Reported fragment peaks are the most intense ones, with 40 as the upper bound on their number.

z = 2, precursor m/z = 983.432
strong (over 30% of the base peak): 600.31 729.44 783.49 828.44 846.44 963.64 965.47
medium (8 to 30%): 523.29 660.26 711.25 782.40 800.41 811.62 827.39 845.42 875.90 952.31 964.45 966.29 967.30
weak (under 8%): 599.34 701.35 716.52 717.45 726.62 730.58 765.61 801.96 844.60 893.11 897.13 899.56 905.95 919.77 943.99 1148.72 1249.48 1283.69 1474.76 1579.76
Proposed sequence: DASINESTGKPQM(ox)VM(ox)YY
Conf.: 0.98
Formula: C83H128N20O31S2 | Monoisotopic mass: 1964.8496 Da | Intensity explained: 17% | Bond coverage: 6 of 16
Peak identities:
| m/z | ion |
|---|---|
| 963.64 | y7 |
| 1148.72 | y9 |
| 1579.76 | y13 |
| 1474.76 | b14 |
| 811.62 | b15(2+) |
| 893.11 | b16(2+) |
| 800.41 | b8-H2O |
| 964.45 | y7 13C |

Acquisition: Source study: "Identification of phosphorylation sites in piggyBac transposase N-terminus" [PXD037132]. The sample was prepared from Homo sapiens. The sample: material: purified piggyBac transposase (excised gel band); extract: in-gel AspN digest. Mass spectrometer: LTQ Orbitrap Velos. Fragment m/z values are accurate only to about 0.5.